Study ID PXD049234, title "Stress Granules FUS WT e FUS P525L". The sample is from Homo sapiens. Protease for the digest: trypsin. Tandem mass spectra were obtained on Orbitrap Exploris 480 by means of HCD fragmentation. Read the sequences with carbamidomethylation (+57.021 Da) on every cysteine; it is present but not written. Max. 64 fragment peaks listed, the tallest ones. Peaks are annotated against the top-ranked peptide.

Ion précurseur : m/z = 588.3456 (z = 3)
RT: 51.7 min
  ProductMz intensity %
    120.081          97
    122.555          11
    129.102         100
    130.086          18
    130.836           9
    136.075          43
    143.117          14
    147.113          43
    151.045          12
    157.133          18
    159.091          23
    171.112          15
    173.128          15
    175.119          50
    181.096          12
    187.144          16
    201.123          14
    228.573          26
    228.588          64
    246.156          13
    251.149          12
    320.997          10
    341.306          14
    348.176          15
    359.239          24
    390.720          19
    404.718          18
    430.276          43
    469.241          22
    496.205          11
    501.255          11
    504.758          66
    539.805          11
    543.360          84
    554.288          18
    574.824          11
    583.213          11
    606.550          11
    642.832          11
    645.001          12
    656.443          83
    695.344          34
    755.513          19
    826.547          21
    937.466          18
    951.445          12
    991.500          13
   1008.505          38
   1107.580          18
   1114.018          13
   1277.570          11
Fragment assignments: y1 +R 175.12 | y2 +A 246.16 | y3 +L 359.24 | y4 +A 430.28 | y5 +L 543.36 | y6 +L 656.44 | y7 +V 755.51 | y8 +A 826.55 | b7 695.34 | b7²⁺ 348.18 | b8²⁺ +L 404.72 | b9 +E 937.47 | b9²⁺ 469.24 | b10 +A 1008.51 | b10²⁺ 504.76 | b11 +V 1107.58 | b11²⁺ 554.29 | internal-AV-CO 143.12 | internal-AV 171.11
Suggested sequence: KAAHSAELEAVLLALAR (99%)
Molecular formula: C78H135N23O23
Monoisotopic mass: 1762.0101 Da
Precursor error: +2.7 ppm
Intensity explained: 46%
Protein match: Pericentrin (PCNT, O95613)
Organism: Homo sapiens
Precursor neutral mass: 1762.015 Da
Residues whose order the peaks leave open: K1-E7